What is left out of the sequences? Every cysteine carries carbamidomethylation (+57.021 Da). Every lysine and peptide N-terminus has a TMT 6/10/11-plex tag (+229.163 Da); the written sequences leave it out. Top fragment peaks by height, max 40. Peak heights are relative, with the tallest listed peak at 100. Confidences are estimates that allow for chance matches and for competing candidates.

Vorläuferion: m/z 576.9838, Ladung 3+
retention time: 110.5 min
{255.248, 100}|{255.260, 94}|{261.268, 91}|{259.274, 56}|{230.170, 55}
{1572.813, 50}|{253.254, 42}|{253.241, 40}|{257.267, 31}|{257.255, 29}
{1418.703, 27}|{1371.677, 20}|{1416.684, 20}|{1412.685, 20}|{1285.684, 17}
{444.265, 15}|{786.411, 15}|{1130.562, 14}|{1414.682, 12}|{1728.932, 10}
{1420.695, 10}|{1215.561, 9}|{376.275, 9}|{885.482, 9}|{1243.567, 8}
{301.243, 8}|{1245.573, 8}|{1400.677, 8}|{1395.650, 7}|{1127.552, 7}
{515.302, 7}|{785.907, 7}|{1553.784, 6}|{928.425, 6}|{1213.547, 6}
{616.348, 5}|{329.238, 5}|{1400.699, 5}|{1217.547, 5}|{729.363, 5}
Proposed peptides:
  VDATVETSLGEK and a sodium ion in place of a proton (+21.982 Da), position not fixed by the fragments (confidence 30%)
  anything else (confidence 70%)
Observed mass: 1727.930 Da
Labelled peaks: 376.275 -> y1, 1285.684 -> y10, 1400.699 -> y11, 329.238 -> b1, 444.265 -> b2, 515.302 -> b3, 616.348 -> b4, 301.243 -> a1, 1728.932 -> precursor, 230.170 -> tag ion

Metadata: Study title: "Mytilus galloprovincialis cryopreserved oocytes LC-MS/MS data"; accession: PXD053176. Sample from Mytilus galloprovincialis. Recorded for this sample: material: oocytes; multiplexed conditions: seawater control, DMSO 1.5 M, ethylene glycol 1.5 M, each cryoprotectant with flash freezing or monitored slow freezing; fraction: 3. Proteins were subjected to digestion with trypsin. Spectra were acquired on LTQ Orbitrap Elite.